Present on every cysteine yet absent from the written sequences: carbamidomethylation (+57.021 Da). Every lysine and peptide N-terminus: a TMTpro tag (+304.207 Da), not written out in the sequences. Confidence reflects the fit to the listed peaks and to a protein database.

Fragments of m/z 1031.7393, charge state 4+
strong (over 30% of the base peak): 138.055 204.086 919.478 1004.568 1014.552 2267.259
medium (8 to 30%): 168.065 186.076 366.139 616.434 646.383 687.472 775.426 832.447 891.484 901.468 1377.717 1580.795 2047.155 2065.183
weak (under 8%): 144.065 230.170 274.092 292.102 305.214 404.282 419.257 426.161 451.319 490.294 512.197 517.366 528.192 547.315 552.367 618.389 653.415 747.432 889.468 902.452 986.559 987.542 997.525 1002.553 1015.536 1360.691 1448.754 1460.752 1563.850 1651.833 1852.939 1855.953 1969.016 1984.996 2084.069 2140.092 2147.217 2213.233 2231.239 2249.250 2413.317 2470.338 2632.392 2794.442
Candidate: VLVAPPSEEAN[Glycan:HexNAc4Hex5Fuc1NeuAc1]TTK (highly likely, 90%)
Molecular formula: C158[13C]14H285N23[15N]4O86
Calculated mass: 4122.9109 Da
Mass error: +4.2 ppm
Share of listed intensity explained: 43%
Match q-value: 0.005
Measured neutral mass: 4122.928 Da
Fragment annotation: 138.055 -> HexNAc fragment; 2267.259 -> Y1+; 204.086 -> HexNAc; 687.472 -> b4+; 168.065 -> HexNAc-2H2O; 366.139 -> HexHexNAc; 616.434 -> b3+; 186.076 -> HexNAc-H2O; 1377.717 -> y10+; 2470.338 -> Y2+; 404.282 -> b1+; 274.092 -> NeuAc-H2O; 517.366 -> b2+; 2632.392 -> Y3+; 451.319 -> y1+; 2794.442 -> Y4+; 1360.691 -> y10-NH3+; 144.065 -> HexNAc fragment; 512.197 -> HexHexNAcFuc; 552.367 -> y2+; 1448.754 -> y11+; 305.214 -> cleaved tag; 528.192 -> Hex2HexNAc; 653.415 -> y3+; 2413.317 -> Y1+Fuc+; 292.102 -> NeuAc

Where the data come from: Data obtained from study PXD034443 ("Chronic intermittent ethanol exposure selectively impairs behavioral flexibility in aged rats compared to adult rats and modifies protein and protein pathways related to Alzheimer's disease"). This sample is of Rattus norvegicus origin. Sample details: material: hippocampus; time: young adult (8 weeks old at start); tmt mix: ethanol gavage and water gavage rats; fraction: 24. Proteins were subjected to digestion with trypsin. Data were collected on Q Exactive HF.